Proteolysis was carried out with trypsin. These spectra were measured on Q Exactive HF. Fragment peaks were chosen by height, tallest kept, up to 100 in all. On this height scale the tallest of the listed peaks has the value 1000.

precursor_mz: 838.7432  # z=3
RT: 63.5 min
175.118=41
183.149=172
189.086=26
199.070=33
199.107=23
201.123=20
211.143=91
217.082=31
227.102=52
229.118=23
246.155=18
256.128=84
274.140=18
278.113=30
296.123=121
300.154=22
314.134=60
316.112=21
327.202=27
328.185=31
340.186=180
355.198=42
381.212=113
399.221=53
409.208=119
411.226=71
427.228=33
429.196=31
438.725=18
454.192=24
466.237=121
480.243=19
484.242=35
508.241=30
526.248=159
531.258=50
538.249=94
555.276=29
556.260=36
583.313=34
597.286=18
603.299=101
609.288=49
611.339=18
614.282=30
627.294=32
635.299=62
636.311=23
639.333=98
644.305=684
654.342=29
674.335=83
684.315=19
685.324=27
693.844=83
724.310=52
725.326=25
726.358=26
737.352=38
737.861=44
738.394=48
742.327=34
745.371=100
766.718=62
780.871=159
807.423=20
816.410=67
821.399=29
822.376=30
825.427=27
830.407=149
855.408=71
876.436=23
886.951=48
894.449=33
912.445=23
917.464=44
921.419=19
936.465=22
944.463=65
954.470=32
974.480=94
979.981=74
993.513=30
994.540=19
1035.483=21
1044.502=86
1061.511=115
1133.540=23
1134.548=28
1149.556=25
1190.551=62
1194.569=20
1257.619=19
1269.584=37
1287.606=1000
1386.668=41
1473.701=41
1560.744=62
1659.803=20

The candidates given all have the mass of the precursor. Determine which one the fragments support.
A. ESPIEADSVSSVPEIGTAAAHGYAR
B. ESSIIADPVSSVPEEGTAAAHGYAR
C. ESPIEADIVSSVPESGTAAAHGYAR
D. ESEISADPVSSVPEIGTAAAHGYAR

C, ESPIEADIVSSVPESGTAAAHGYAR.

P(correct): 0.99
Fragment assignments:
175.118	y1
246.155	y2
466.237	y4
603.299	y5
674.335	y6
745.371	y7
816.410	y8
917.464	y9
974.480	y10
1061.511	y11
531.258	y11²⁺
1190.551	y12
1287.606	y13
644.305	y13²⁺
1386.668	y14
693.844	y14²⁺
1473.701	y15
737.352	y15²⁺
1560.744	y16
780.871	y16²⁺
1659.803	y17
830.407	y17²⁺
886.951	y18²⁺
944.463	y19²⁺
979.981	y20²⁺
1044.502	y21²⁺
766.718	y23³⁺
217.082	b2
314.134	b3
556.260	b5
627.294	b6
742.327	b7
855.408	b8
954.470	b9
1269.584	y13-H2O
635.299	y13-H2O²⁺
685.324	y14-NH3²⁺
821.399	y17-H2O²⁺
199.070	b2-H2O
296.123	b3-H2O
409.208	b4-H2O
538.249	b5-H2O
609.288	b6-H2O
724.310	b7-H2O
936.465	b9-H2O
189.086	a2
183.149	int PI-CO
199.107	int PE-CO
201.123	int DI-CO
211.143	int PI
227.102	int PE
229.118	int DI
256.128	int VSS-H2O
274.140	int VSS
300.154	int ADI
316.112	int EAD
328.185	int DIV
340.186	int PIE
399.221	int ADIV
411.226	int PIEA
429.196	int IEAD
526.248	int PIEAD
639.333	int PIEADI